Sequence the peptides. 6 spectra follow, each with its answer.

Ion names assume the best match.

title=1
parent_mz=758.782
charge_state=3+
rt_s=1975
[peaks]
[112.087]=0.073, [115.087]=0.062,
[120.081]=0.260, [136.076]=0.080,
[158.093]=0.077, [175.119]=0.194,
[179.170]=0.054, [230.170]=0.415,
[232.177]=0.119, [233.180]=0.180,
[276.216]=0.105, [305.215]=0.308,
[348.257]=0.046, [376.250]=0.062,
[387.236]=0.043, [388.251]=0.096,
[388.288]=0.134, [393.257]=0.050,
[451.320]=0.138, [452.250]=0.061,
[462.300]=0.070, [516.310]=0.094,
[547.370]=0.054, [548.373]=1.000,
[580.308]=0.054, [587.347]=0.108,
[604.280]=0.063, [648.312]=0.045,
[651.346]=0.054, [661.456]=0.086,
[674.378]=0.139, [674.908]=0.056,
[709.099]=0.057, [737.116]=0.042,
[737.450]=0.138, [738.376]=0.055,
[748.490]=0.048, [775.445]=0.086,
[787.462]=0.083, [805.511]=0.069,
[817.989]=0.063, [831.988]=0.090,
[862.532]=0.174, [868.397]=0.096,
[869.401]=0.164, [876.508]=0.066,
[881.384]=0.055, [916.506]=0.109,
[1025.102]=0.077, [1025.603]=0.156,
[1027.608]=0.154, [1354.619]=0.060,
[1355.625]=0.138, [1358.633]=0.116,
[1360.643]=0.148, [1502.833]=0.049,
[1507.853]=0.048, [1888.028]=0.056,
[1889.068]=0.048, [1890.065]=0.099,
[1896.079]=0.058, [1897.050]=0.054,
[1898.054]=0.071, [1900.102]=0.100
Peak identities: y1 451.320; y2 548.373; y3 661.456; y4 748.490; y5 805.511; y6 862.532; b1 452.250; b2 580.308; b3 651.346; b4 738.376; b2-CH4SO 516.310; b3-CH4SO 587.347; b4-CH4SO 674.378; b5-CH4SO 787.462; b6-CH4SO 916.506; p-CH4SO+++ 737.450; intact tag 305.215
First choice: (+304.21)-M(+15.99)QASIEK(+304.21)GGSLPK(+304.21) [secure, 99%]
Elemental formula: C81[13C]21H175N19[15N]6O29S
Calculated mass: 2273.3235 Da
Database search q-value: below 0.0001
Protein: Nucleophosmin (NPM1, P06748)
Stretches of unproven order: I5-K7

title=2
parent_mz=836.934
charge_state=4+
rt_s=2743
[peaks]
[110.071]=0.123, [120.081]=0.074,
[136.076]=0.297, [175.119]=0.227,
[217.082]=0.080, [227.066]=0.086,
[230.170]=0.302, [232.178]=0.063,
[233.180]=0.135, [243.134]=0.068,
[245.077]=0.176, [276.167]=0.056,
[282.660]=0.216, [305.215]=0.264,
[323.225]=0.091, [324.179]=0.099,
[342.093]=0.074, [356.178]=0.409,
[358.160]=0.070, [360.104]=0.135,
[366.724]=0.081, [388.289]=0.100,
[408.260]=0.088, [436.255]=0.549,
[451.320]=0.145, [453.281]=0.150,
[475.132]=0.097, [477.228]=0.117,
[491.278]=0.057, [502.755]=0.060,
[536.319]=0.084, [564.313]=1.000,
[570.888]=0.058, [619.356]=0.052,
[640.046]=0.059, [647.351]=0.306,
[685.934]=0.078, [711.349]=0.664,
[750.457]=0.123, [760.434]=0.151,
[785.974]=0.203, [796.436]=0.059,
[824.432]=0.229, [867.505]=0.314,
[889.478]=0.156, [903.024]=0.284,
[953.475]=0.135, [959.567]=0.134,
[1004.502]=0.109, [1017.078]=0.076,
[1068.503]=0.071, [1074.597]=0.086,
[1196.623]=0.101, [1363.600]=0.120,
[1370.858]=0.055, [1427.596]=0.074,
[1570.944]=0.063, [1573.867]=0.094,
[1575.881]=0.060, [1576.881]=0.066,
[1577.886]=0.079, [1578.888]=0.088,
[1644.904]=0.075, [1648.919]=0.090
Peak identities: y1 175.119; y2 276.167; y4++ 570.888; y6 1370.858; y6++ 685.934; y7++ 750.457; y8 1570.944; y8++ 785.974; y9++ 867.505; y10++ 903.024; y11++ 959.567; y11+++ 640.046; y12++ 1017.078; y13++ 1074.597; y15++ 1196.623; b1 436.255; b2 564.313; b3 711.349; b4 824.432; b5 953.475; b6 1068.503; b9 1427.596; b3-CH4SO 647.351; b4-CH4SO 760.434; b5-CH4SO 889.478; b6-CH4SO 1004.502; b9-CH4SO 1363.600; a1 408.260; a2 536.319; a4 796.436; internal ED-CO 217.082; internal ED-H2O 227.066; internal LE 243.134; internal ED 245.077; internal DED-H2O 342.093; internal LED 358.160; internal DED 360.104; internal DEDD 475.132; immonium Y 136.076; intact tag 305.215
First choice: (+304.21)-MQM(+15.99)LEDEDDLAYAETEK(+304.21)K(+304.21)TR [secure, 99%]
Elemental formula: C124[13C]21H237N29[15N]6O49S2
Calculated mass: 3343.7097 Da
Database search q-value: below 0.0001
Protein: Cytoplasmic dynein 1 heavy chain 1 (DYNC1H1, Q14204)
Stretches of unproven order: T15-E16

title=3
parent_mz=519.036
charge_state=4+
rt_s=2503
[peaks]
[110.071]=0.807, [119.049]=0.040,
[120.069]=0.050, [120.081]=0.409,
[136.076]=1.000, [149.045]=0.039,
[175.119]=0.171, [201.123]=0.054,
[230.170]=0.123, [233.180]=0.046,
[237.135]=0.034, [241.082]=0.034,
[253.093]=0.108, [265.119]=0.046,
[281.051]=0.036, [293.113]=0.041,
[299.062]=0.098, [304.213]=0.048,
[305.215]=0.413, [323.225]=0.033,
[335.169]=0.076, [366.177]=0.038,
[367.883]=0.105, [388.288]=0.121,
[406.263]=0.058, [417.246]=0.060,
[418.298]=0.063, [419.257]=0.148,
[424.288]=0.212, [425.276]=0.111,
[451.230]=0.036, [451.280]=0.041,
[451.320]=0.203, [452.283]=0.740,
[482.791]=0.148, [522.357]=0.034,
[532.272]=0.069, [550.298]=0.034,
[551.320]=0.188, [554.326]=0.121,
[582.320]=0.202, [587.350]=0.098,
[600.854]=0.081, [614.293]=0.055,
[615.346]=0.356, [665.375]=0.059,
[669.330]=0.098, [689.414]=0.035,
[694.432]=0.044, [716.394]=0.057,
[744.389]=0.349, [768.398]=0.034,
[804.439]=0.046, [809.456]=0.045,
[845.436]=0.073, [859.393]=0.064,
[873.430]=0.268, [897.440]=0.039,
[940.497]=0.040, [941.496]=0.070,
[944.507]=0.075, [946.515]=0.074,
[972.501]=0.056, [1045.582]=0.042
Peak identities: y1 451.320; y2++ 304.213; y4++ 425.276; y5++ 482.791; y6++ 551.320; y6+++ 367.883; y7++ 600.854; y8++ 665.375; b1 452.283; b2 615.346; b3 744.389; b4 873.430; b5 972.501; a1 424.288; a2 587.350; a3 716.394; a4 845.436; a5 944.507; internal VH 237.135; internal HD 253.093; internal YE-CO 265.119; internal YE 293.113; internal EVH 366.177; immonium H 110.071; immonium F 120.081; immonium Y 136.076; intact tag 305.215
First choice: (+304.21)-FYEEVHDLERK(+304.21) [secure, 99%]
Elemental formula: C82[13C]14H147N19[15N]4O27
Calculated mass: 2072.1188 Da
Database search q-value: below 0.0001
Stretches of unproven order: L8-E9

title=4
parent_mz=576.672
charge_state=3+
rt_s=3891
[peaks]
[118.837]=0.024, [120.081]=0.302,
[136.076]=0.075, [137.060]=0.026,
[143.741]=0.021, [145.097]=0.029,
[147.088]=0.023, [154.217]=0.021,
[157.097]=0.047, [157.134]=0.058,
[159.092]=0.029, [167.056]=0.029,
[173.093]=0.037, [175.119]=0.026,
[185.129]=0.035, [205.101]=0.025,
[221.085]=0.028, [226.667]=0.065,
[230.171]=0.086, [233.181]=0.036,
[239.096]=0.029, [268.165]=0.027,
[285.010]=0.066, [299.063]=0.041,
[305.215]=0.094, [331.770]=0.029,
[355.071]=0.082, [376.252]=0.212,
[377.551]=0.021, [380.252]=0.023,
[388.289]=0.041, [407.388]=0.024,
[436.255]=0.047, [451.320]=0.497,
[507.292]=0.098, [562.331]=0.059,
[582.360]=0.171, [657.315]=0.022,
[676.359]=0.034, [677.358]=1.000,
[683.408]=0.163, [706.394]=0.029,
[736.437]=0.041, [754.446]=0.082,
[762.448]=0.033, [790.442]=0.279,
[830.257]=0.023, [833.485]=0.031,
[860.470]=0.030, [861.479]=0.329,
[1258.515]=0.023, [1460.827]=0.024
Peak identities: y1 451.320; y2 582.360; y3 683.408; y4 754.446; b1 376.252; b2 562.331; b3 677.358; b4 790.442; b5 861.479; y4-H2O 736.437; a4 762.448; a5 833.485; internal AT-CO 145.097; internal IA-CO 157.134; internal AT 173.093; internal IA 185.129; immonium W 159.092; intact tag 305.215
First choice: (+304.21)-AWDIAIATMK(+304.21) [secure, 99%]
Elemental formula: C67[13C]14H132N14[15N]4O20S
Calculated mass: 1726.9937 Da
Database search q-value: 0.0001
Protein: Peptidyl-prolyl cis-trans isomerase FKBP4 (FKBP4, Q02790)
Stretches of unproven order: none

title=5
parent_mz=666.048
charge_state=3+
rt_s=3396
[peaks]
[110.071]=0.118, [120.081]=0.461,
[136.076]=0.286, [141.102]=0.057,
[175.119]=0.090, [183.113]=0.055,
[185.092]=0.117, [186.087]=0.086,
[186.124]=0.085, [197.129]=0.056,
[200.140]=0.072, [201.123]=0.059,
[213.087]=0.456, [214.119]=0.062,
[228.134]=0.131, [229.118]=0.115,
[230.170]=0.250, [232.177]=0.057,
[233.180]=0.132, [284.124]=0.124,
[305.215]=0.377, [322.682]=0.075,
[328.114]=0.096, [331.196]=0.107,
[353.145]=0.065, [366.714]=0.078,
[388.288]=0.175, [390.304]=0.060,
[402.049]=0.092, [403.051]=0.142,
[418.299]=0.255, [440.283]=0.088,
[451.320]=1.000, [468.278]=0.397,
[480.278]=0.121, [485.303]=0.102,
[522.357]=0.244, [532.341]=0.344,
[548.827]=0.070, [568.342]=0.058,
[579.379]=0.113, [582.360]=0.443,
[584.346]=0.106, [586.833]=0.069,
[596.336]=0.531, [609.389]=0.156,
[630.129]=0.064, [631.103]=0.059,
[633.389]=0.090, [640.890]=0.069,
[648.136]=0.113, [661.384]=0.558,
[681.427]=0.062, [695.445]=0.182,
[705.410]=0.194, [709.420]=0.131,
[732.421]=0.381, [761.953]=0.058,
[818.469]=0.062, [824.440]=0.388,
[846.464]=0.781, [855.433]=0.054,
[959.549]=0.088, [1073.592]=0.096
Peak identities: y1 451.320; y2 582.360; y3 695.445; b1 418.299; b2 532.341; b3 661.384; b4 732.421; b5 846.464; b6 959.549; b7 1073.592; a1 390.304; a3 633.389; a5 818.469; intact tag 305.215
First choice: (+304.21)-LNEANLNVELMK(+304.21) [secure, 99%]
Elemental formula: C75[13C]14H152N18[15N]4O26S
Calculated mass: 1995.1320 Da
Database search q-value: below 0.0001
Protein: N-terminal kinase-like protein (SCYL1, Q96KG9)
Stretches of unproven order: V8-E9

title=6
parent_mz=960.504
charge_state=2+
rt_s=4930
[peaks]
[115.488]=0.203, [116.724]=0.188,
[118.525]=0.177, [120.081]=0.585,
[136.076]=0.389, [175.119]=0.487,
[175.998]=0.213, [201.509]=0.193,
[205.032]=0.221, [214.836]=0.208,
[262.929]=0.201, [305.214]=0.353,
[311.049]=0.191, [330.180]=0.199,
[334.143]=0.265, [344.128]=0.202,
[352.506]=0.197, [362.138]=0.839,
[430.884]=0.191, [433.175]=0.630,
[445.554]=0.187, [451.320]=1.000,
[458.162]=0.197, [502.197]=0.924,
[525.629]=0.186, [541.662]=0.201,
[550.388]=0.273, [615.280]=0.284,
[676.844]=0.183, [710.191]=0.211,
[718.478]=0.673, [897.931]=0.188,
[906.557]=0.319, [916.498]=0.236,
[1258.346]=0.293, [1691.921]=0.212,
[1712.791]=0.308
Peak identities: y1 451.320; y2 550.388; y4 718.478; y6 906.557; b3 362.138; b4 433.175; b3-H2O 344.128; b5-H2O 502.197; b6-H2O 615.280; a3 334.143; immonium F 120.081; intact tag 305.214
First choice: (+42.01)-TSMASLFSFTSPAVK(+304.21) [probable, 90%]
Elemental formula: C81[13C]7H139N17[15N]2O26S
Calculated mass: 1919.0035 Da
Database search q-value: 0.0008
Protein: Mothers against decapentaplegic homolog 5 (SMAD5, Q99717)
Stretches of unproven order: T1-M3, S5-F9, T10-S11, P12-A13

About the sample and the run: Taxonomy: Homo sapiens. Experimental condition: strain: LNCaP; material: nuclear lysate. Digestion protease: trypsin. Precursors were fragmented using HCD; instrument: Orbitrap Exploris 480.